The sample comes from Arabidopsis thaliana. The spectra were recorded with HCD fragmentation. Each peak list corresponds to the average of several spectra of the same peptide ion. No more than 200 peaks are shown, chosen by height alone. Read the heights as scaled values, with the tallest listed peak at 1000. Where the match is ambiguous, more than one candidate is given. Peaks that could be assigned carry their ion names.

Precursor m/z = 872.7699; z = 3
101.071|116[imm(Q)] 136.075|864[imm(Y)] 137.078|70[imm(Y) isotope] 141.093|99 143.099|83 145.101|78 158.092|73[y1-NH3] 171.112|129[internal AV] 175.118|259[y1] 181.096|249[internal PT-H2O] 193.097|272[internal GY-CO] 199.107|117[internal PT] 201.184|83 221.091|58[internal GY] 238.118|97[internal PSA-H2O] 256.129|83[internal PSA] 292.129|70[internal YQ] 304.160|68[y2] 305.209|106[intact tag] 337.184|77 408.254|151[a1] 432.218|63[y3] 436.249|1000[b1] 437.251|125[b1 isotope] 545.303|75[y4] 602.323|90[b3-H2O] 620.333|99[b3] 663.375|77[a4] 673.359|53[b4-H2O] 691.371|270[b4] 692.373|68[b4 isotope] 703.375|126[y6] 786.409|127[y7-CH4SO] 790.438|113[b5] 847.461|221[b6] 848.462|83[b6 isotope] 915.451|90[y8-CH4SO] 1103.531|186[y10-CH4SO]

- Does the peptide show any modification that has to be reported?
  Yes. The peptide carries the following: an iTRAQ 8-plex tag on the N-terminus and oxidation on M15.

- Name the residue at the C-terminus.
  It is arginine (R).

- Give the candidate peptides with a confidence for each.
  (itraq8)-MPSAVGYQPTLSTEM(ox)GTLQER (0.99)

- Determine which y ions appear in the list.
  y1, y2, y3, y4 and y6.